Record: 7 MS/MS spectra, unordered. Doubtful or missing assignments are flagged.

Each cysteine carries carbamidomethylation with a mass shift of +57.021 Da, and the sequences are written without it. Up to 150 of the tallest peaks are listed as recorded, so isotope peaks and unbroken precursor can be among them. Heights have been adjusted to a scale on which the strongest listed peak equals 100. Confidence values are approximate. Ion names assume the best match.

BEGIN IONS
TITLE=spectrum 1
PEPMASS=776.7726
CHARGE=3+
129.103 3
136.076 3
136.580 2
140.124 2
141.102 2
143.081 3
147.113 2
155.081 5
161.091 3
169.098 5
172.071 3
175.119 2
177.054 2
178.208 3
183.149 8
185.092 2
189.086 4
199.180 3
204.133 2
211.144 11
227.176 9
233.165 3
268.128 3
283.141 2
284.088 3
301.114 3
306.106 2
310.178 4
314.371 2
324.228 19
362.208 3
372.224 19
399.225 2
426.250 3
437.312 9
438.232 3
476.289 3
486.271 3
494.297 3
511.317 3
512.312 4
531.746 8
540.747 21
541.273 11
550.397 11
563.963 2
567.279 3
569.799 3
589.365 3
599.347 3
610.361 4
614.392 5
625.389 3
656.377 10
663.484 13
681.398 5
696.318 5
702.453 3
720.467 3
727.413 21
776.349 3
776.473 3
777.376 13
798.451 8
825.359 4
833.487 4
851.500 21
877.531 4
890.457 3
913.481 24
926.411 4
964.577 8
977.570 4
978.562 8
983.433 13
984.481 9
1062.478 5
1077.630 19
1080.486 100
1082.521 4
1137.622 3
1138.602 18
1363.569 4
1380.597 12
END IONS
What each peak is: [(147.113, "y1"), (204.133, "y2"), (372.224, "y4"), (486.271, "y5"), (599.347, "y6"), (656.377, "y7"), (727.413, "y8"), (798.451, "y9"), (1137.622, "y13"), (185.092, "b2"), (610.361, "b7"), (681.398, "b8"), (851.500, "b10"), (964.577, "b11"), (129.103, "y1-H2O"), (833.487, "b10-H2O")]
Sequence: SPLAGLAALGLGGLGPANAAGLNPAGK
Reliability: 99%
Modified residues: none; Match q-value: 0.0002; Order not fixed by the main ion series: S1-P2, L3-A7, L9-G10, G12-L14, G15-N18, P24-A25

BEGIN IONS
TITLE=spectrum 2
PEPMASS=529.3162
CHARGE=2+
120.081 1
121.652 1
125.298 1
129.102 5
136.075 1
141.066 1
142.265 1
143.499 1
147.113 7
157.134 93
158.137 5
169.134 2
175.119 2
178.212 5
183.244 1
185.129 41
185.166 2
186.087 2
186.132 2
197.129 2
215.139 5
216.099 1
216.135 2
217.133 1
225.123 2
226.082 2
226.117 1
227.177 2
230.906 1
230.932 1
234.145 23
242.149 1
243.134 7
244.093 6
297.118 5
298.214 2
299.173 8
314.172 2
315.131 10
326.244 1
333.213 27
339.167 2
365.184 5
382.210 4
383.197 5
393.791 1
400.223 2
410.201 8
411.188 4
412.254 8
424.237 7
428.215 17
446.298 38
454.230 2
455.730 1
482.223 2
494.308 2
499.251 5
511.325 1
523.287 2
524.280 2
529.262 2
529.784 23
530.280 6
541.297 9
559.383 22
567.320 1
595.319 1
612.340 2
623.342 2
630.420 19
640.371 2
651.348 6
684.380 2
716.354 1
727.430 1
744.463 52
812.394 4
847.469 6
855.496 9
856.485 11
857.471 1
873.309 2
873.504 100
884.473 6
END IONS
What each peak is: [(147.113, "y1"), (234.145, "y2"), (333.213, "y3"), (446.298, "y4"), (559.383, "y5"), (630.420, "y6"), (744.463, "y7"), (873.504, "y8"), (185.129, "b2"), (314.172, "b3"), (428.215, "b4"), (499.251, "b5"), (612.340, "b6"), (129.102, "y1-H2O"), (216.135, "y2-H2O"), (727.430, "y7-NH3"), (855.496, "y8-H2O"), (856.485, "y8-NH3"), (410.201, "b4-H2O"), (411.188, "b4-NH3"), (482.223, "b5-NH3"), (157.134, "a2"), (400.223, "a4"), (186.087, "internal NA"), (215.139, "internal LE-CO"), (216.099, "internal EN-CO"), (225.123, "internal LE-H2O"), (226.082, "internal EN-H2O"), (227.177, "internal II"), (243.134, "internal LE"), (244.093, "internal EN"), (297.118, "internal ENA-H2O"), (298.214, "internal AII"), (299.173, "internal NAI"), (315.131, "internal ENA"), (326.244, "internal IIV"), (412.254, "internal NAII"), (158.137, "a2+i"), (186.132, "b2+i")]
Sequence: ALENAIIVSK
Reliability: 99%
Modified residues: none; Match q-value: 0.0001; Order not fixed by the main ion series: A1-L2

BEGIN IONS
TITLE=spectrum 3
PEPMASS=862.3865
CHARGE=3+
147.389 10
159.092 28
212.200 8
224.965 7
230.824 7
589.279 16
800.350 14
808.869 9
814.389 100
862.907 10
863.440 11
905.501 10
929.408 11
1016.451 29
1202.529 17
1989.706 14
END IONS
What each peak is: [(589.279, "y5"), (814.389, "y7"), (929.408, "y8"), (1016.451, "y9"), (1202.529, "y10"), (159.092, "imm. W")]
Sequence: QPPEDGIMCELLWSDPQPMEGR
Reliability: 60%

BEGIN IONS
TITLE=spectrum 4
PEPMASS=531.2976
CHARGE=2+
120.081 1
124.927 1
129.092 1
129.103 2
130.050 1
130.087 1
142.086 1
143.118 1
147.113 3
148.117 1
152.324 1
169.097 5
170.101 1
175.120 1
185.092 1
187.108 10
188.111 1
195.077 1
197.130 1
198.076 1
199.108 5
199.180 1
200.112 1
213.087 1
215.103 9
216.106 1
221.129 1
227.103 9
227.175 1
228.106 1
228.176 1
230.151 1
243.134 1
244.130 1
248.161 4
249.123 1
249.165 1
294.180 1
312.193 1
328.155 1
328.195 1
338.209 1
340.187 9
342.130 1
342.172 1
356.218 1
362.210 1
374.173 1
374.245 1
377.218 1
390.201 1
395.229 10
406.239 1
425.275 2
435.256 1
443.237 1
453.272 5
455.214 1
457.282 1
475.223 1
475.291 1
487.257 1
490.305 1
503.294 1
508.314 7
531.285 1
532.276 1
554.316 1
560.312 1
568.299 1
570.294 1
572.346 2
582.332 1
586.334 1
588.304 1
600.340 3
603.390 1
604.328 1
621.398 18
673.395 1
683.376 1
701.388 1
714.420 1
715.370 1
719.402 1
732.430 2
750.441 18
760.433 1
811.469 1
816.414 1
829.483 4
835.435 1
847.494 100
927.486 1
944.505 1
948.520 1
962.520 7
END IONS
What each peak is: [(147.113, "y1"), (248.161, "y2"), (395.229, "y3"), (508.314, "y4"), (621.398, "y5"), (750.441, "y6"), (847.494, "y7"), (962.520, "y8"), (215.103, "b2"), (129.103, "y1-H2O"), (130.087, "y1-NH3"), (230.151, "y2-H2O"), (377.218, "y3-H2O"), (490.305, "y4-H2O"), (603.390, "y5-H2O"), (732.430, "y6-H2O"), (829.483, "y7-H2O"), (944.505, "y8-H2O"), (187.108, "a2"), (185.092, "internal DP-CO"), (199.108, "internal PE-CO"), (199.180, "internal LI-CO"), (213.087, "internal DP"), (221.129, "internal FT-CO"), (227.103, "internal PE"), (227.175, "internal LI"), (243.134, "internal EL"), (249.123, "internal FT"), (338.209, "internal ELI-H2O"), (340.187, "internal PEL"), (342.130, "internal DPE"), (356.218, "internal ELI"), (362.210, "internal IFT"), (374.245, "internal LIF"), (453.272, "internal PELI"), (455.214, "internal DPEL"), (475.291, "internal LIFT"), (600.340, "internal PELIF"), (701.388, "internal PELIFT"), (120.081, "imm. F"), (148.117, "y1+i"), (188.111, "a2+i"), (200.112, "internal PE-CO+i"), (216.106, "b2+i"), (228.106, "internal PE+i"), (228.176, "internal LI+i"), (249.165, "y2+i")]
Sequence: VDPELIFTK
Reliability: 99%
Modified residues: none; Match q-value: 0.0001; Order not fixed by the main ion series: none

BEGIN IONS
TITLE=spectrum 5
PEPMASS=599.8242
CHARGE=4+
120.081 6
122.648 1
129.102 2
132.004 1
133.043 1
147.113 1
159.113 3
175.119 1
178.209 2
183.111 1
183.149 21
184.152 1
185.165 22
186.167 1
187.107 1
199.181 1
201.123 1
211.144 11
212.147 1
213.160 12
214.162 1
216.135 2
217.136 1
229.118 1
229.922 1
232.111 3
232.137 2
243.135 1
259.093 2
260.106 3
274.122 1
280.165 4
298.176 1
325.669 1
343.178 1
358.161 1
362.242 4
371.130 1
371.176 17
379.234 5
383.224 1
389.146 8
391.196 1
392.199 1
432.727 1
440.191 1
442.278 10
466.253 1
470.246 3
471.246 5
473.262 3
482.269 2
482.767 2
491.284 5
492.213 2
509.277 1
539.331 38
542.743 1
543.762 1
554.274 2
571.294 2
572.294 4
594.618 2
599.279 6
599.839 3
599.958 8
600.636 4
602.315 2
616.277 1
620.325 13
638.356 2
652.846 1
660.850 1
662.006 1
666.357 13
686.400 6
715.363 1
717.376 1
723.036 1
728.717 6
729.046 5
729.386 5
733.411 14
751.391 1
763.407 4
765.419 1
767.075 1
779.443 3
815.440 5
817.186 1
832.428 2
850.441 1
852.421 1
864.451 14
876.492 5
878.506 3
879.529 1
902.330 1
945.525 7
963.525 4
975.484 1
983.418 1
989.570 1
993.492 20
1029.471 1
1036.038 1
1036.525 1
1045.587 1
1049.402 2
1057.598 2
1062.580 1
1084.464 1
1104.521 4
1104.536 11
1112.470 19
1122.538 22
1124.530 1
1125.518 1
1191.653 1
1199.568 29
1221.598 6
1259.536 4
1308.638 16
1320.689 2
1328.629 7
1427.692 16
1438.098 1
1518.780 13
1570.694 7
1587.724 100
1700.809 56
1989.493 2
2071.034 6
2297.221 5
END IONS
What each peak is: [(147.113, "y1"), (362.242, "y3"), (491.284, "y4"), (620.325, "y5"), (733.411, "y6"), (864.451, "y7"), (432.727, "y7^2"), (993.492, "y8"), (1122.538, "y9"), (1221.598, "y10"), (1308.638, "y11"), (1518.780, "y13"), (662.006, "y17^3"), (2071.034, "y18"), (1036.038, "y18^2"), (728.717, "y19^3"), (2297.221, "y20"), (213.160, "b2"), (765.419, "b7"), (383.224, "b7^2"), (878.506, "b8"), (832.428, "b15^2"), (129.102, "y1-H2O"), (602.315, "y5-H2O"), (975.484, "y8-H2O"), (1104.521, "y9-H2O"), (751.391, "y13-NH3^2"), (185.165, "a2"), (280.165, "internal PLS-H2O"), (298.176, "internal PLS"), (358.161, "internal VEE"), (440.191, "internal STHN"), (186.167, "a2+i"), (214.162, "b2+i"), (729.046, "y19^3+i"), (729.386, "y19^3+2i")]
Sequence: VLISTHNLPLSVEEMIEESKK
Reliability: 99%
Modified residues: none; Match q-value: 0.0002; Order not fixed by the main ion series: T5-N7, P9-L10, S19-K20

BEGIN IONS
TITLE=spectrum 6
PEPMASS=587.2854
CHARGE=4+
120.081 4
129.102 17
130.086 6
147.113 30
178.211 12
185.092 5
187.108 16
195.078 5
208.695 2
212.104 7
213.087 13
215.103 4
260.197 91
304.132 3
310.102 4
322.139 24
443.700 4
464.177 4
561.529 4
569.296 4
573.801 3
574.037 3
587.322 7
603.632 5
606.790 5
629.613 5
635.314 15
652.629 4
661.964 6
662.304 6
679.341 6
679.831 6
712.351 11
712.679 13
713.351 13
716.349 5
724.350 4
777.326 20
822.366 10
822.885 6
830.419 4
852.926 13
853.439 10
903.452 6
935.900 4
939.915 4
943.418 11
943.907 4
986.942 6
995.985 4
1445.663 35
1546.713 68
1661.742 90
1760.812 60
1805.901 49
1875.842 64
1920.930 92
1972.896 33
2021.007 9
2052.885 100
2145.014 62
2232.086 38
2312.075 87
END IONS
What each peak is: [(147.113, "y1"), (260.197, "y2"), (679.341, "y11^2"), (852.926, "y14^2"), (1805.901, "y15"), (903.452, "y15^2"), (1920.930, "y16"), (712.351, "y18^3"), (2232.086, "y19"), (212.104, "b2"), (129.102, "y1-H2O"), (130.086, "y1-NH3"), (195.078, "b2-NH3"), (310.102, "b3-NH3"), (120.081, "imm. F"), (712.679, "y18^3+i")]
Sequence: NPDVDTSFLPDREREEADLK
Reliability: 90%
Modified residues: none; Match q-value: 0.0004; Order not fixed by the main ion series: D3-V4, S7-L9, P10-D18

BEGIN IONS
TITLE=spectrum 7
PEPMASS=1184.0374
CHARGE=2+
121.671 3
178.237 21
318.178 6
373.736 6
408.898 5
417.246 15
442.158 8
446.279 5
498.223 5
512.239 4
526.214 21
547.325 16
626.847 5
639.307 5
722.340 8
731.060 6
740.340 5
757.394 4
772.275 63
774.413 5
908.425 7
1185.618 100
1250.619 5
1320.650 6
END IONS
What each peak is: [(318.178, "y3"), (417.246, "y4"), (442.158, "b4"), (772.275, "b7")]
Sequence: [-17.0265]-QTNDSNELYAEMTIDEIVNGK
Reliability: 90%
Modified residues: cyclisation to pyroglutamate on the N-terminus; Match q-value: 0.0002; Order not fixed by the main ion series: Q1-D4, S5-E7, L8-I17, N19-K21

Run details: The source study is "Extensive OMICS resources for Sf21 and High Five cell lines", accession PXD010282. The study's record names Spodoptera frugiperda and Trichoplusia ni. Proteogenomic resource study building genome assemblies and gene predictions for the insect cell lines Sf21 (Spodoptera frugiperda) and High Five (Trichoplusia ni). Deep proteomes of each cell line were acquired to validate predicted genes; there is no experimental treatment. The peptides come from proteins digested with trypsin. Peaks come from MaxQuant's processed lists, in which most multiply charged fragments are given as 1+.